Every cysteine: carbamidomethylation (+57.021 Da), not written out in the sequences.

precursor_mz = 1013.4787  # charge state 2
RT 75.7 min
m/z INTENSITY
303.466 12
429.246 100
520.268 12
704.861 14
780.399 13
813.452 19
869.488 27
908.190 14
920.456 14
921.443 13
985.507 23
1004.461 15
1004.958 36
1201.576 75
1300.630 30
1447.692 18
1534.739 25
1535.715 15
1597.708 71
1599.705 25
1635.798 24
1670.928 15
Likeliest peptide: GEGFTSFVSEGDRVEPGQK
P(correct): 99%
Chemical formula: C87H132N24O32; Monoisotopic mass: 2024.9439 Da; Error: -0.5 ppm; Share of listed intensity explained: 74%; Cleavages seen: 9 of 18; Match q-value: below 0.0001; Protein match: PTS system glucose-specific transporter subunit IICBA (BATR1942_04710, A0ABM5LVL4); Residues: 630-648; Taxon: Bacillus atrophaeus; Order taken from the database: G1-E2, G3-F4, S9-E10, G11-D12, R13-E15, P16-K19
Interpreted peaks:
y4 429.246
y7 813.452
y9 985.507
y11 1201.576
y12 1300.630
y13 1447.692
y14 1534.739
y15 1635.798
y17(2+) 920.456
b15 1597.708
prec-18(2+) 1004.461
prec-17(2+) 1004.958

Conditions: The analysed material came from Bacillus atrophaeus ATCC 9372. Conditions of this sample: strain: ATCC 9372; material: spores; extract: SDS-PAGE single band, trypsin digest. Protein digestion was performed with trypsin. Instrument for these spectra: Q Exactive HF.